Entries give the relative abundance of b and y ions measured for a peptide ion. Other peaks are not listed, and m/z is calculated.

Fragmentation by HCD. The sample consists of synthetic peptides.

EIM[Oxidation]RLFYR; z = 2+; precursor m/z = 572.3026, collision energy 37
BEGIN PEAKS
175.119 100 (y1)
243.134 18 (b2)
338.182 24 (y2)
377.722 17 (y5^2)
451.239 1 (y6^2)
485.251 42 (y3)
507.781 6 (y7^2)
546.270 3 (b4)
598.335 62 (y4)
659.354 3 (b5)
754.436 1 (y5)
806.423 5 (b6)
969.486 2 (b7)
END PEAKS

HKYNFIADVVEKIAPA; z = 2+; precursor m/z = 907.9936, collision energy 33
BEGIN PEAKS
187.108 100 (y2)
258.145 45 (y3)
266.161 65 (b2)
371.229 7 (y4)
429.224 15 (b3)
495.246 22 (b8^2)
499.324 7 (y5)
543.267 10 (b4)
544.780 25 (b9^2)
594.314 10 (b10^2)
658.835 22 (b11^2)
690.336 18 (b5)
722.883 29 (b12^2)
779.425 77 (b13^2)
803.420 31 (b6)
814.943 89 (b14^2)
863.470 7 (b15^2)
874.457 20 (b7)
989.484 31 (b8)
1088.552 42 (b9)
1187.621 51 (b10)
1316.663 53 (b11)
1444.758 10 (b12)
1628.880 10 (b14)
END PEAKS

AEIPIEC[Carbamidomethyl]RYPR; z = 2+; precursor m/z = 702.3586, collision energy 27
BEGIN PEAKS
175.119 6 (y1)
201.087 14 (b2)
272.172 5 (y2)
314.171 4 (b3)
376.187 13 (y5^2)
411.224 3 (b4)
435.235 4 (y3)
545.777 31 (y8^2)
602.319 100 (y9^2)
653.350 3 (b6)
666.840 2 (y10^2)
751.367 6 (y5)
969.482 3 (b8)
1132.546 2 (b9)
1229.598 2 (b10)
END PEAKS

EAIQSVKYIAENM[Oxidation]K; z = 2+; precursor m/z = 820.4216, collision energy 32
BEGIN PEAKS
147.113 17 (y1)
201.087 100 (b2)
294.148 26 (y2)
314.171 26 (b3)
408.191 33 (y3)
442.230 14 (b4)
506.760 2 (y8^2)
529.262 21 (b5)
537.234 21 (y4)
599.810 5 (y10^2)
608.271 50 (y5)
628.330 10 (b6)
663.840 24 (y11^2)
720.382 26 (y12^2)
721.355 26 (y6)
747.369 5 (b13^2)
755.900 7 (y13^2)
756.425 10 (b7)
884.418 45 (y7)
919.488 38 (b8)
1012.513 57 (y8)
1032.572 24 (b9)
1103.609 7 (b10)
1111.582 21 (y9)
1198.614 45 (y10)
1232.652 14 (b11)
1326.672 19 (y11)
1346.695 10 (b12)
END PEAKS

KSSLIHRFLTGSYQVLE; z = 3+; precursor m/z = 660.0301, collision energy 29
BEGIN PEAKS
148.060 27 (y1)
261.145 35 (y2)
360.213 2 (y3)
488.271 3 (y4)
529.334 2 (b5)
541.827 1 (b9^2)
592.351 2 (b10^2)
620.862 2 (b11^2)
664.378 13 (b12^2)
745.909 25 (b13^2)
809.939 100 (b14^2)
859.473 66 (b15^2)
916.015 8 (b16^2)
1082.647 1 (b9)
END PEAKS

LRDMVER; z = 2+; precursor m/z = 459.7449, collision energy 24
BEGIN PEAKS
175.119 100 (y1)
534.270 25 (y4)
649.297 50 (y5)
744.371 75 (b6)
END PEAKS